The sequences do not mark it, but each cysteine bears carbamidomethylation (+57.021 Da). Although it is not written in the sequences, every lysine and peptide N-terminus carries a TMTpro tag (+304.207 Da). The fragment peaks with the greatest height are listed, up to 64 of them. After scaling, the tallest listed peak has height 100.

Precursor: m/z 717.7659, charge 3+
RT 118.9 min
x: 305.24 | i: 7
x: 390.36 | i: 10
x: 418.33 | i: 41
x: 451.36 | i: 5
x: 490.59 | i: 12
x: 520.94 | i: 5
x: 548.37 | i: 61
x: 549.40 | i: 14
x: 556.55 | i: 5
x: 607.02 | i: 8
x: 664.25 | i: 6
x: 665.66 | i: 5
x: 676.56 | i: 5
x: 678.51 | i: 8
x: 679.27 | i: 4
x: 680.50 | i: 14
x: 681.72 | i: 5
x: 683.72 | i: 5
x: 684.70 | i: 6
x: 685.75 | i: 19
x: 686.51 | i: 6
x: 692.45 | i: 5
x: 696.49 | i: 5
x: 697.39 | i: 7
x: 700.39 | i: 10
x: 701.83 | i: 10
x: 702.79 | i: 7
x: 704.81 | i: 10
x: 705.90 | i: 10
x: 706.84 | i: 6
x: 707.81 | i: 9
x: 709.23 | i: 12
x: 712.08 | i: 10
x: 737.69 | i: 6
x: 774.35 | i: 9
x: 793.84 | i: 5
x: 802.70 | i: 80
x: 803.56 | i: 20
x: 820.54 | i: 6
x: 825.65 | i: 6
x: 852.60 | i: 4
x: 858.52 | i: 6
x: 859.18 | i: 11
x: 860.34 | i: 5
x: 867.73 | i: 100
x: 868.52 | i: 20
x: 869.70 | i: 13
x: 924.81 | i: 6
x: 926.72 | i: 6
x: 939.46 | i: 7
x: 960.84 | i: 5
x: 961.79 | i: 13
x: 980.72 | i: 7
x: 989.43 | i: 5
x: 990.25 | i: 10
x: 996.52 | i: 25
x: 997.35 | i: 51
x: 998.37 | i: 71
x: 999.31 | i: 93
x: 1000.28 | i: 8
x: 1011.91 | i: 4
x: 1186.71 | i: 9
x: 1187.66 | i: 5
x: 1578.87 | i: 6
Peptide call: LPYFNTMKPK, very high, 99%
Molecular formula: C83[13C]21H166N16[15N]6O23S
Calculated mass: 2150.2744 Da
Precursor mass error: +0.7 ppm
Backbone bonds with an ion: 8 of 9
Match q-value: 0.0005
Measured neutral mass: 2150.276 Da
Interpreted peaks: 390.36 = a1; 418.33 = b1; 451.36 = y1; 520.94 = b6++; 548.37 = y2; 549.40 = y2 isotope; 556.55 = y4++; 607.02 = y5++; 664.25 = y6++; 678.51 = b3; 712.08 = prec-H2O+++; 737.69 = y7++; 802.70 = b8++; 825.65 = b4; 858.52 = y9-H2O++; 867.73 = y9++; 939.46 = b5; 980.72 = y3

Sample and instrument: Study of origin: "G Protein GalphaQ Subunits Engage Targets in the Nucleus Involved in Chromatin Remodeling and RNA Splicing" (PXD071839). The sample analysed here came from Homo sapiens. Protease used: trypsin. MS/MS on Orbitrap Fusion, fragmentation by CID. Fragment masses are of low resolution, good to about 0.5 m/z.